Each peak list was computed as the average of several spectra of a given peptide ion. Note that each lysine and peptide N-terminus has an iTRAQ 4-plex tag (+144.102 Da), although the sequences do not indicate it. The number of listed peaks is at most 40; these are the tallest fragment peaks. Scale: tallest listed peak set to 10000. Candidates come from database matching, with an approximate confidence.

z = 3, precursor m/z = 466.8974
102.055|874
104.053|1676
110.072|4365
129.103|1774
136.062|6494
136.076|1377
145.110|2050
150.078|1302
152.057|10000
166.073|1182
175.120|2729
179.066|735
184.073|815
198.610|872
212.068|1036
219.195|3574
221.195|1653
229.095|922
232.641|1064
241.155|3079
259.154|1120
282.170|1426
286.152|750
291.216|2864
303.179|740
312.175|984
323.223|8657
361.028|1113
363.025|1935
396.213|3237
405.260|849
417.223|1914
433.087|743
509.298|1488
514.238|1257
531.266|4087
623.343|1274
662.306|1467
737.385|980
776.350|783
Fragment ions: 175.120 = y1 +R; 303.179 = y2 +Q; 417.223 = y3 +N; 531.266 = y4 +N; 662.306 = y5 +M; 776.350 = y6 +N; 282.170 = b1 +H; 396.213 = b2 +N; 198.610 = b2^2; 509.298 = b3 +I; 623.343 = b4 +N; 312.175 = b4^2; 737.385 = b5 +N; 286.152 = y2-NH3; 514.238 = y4-NH3; 104.053 = Imm-M; 110.072 = Imm-H; 145.110 = intact tag
Shortlist:
  HNINNMNNQR	99%
Explained intensity: 38% | Bonds covered: 9 of 9

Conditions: The sample under study is from Plasmodium falciparum. MS/MS fragmentation: HCD.